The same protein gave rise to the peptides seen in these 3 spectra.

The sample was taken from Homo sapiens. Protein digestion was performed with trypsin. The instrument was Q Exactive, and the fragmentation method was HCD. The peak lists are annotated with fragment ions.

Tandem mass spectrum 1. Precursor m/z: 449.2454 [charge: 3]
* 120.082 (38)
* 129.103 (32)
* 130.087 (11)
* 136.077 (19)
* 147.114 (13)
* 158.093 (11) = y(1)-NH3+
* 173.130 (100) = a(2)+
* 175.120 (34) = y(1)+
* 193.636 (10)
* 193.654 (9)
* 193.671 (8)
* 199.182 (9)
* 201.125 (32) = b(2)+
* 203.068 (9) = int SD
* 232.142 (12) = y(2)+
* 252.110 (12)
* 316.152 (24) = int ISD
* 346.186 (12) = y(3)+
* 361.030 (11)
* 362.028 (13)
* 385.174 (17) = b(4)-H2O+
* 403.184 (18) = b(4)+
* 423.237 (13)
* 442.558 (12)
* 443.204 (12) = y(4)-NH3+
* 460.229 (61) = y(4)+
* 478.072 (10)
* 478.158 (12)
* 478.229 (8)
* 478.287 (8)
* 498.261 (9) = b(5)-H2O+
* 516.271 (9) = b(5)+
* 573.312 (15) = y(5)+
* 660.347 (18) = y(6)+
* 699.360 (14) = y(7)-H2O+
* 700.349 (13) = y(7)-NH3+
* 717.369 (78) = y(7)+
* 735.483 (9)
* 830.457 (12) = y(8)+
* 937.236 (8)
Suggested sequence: SISDLIGSLNNGR
How sure: near certain, 99%

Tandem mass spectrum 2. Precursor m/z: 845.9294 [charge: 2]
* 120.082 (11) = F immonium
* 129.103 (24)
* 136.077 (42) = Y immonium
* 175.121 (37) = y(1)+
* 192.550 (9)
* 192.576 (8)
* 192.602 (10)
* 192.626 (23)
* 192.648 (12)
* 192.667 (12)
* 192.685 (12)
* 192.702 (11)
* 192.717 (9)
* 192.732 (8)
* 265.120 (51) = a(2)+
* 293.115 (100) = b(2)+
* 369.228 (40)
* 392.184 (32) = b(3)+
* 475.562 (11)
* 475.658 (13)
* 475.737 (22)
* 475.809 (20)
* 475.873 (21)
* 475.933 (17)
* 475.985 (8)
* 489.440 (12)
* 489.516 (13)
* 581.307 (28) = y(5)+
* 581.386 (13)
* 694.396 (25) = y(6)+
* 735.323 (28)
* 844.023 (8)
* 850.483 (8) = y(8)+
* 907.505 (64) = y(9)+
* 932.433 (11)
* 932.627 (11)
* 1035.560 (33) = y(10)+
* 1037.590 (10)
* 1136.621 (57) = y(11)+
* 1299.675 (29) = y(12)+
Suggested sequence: YEVYTQGGVIFATSR
How sure: near certain, 99%

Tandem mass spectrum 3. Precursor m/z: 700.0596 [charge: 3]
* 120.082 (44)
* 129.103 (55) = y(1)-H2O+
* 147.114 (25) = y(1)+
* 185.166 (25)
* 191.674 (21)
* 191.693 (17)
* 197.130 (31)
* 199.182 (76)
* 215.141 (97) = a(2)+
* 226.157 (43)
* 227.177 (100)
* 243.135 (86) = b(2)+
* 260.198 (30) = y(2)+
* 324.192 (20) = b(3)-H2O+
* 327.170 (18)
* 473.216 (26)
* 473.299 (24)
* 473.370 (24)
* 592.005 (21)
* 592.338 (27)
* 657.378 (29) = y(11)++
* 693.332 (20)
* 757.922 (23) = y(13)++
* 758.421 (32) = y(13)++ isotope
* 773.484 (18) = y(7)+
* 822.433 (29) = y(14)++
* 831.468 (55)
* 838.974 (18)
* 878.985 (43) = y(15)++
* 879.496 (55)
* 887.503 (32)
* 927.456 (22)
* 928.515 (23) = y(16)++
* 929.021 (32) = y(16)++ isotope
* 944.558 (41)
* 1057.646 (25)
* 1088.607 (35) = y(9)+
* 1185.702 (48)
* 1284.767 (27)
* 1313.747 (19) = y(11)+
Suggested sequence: ELVLESNPKWEALTEVLK
How sure: near certain, 99%
Likely interfering peptide: LLVPTQYVGAIIGKEGATIR/3 at m/z 700.42, with 227.177 = b(2)+, 831.468 = y(8)+, 944.558 = y(9)+, 1057.646 = y(10)+, 1185.702 = y(12)+, 1284.767 = y(13)+

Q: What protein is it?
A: DNA repair endonuclease XPF (ERCC4, Q92889).

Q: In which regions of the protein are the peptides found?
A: YEVYTQGGVIFATSR (98-112), ELVLESNPKWEALTEVLK (372-389), SISDLIGSLNNGR (728-740).

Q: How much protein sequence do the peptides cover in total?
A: The protein has 916 residues and they cover 46 of them (5%).